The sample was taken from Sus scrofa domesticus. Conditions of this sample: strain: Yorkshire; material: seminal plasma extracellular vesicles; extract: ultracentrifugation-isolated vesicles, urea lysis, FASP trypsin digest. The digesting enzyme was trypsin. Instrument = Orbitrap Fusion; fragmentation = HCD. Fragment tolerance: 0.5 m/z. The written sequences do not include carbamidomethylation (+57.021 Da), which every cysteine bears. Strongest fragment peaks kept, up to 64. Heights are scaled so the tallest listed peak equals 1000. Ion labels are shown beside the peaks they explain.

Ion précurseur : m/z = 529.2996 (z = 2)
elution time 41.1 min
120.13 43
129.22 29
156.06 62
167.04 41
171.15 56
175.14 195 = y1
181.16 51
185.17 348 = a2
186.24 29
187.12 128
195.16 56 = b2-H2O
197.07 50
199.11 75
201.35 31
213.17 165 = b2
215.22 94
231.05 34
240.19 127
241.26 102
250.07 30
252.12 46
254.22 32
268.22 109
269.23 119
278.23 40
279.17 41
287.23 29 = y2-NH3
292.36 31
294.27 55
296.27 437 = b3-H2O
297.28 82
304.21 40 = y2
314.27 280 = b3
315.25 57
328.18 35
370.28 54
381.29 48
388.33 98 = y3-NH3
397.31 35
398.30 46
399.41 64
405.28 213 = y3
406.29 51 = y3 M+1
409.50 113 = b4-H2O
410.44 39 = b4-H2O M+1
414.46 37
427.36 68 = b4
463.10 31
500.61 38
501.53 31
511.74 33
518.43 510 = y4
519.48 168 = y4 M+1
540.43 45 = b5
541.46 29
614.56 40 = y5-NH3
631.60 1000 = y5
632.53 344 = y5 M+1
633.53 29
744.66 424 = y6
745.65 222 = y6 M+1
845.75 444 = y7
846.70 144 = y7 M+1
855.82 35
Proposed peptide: DPTLLITER (almost certain)
Modified residues: none; Theoretical neutral mass: 1056.5815 Da; Mass error: +2.9 ppm; Explained intensity: 72%; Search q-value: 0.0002; Order not fixed by the main ion series: D1-P2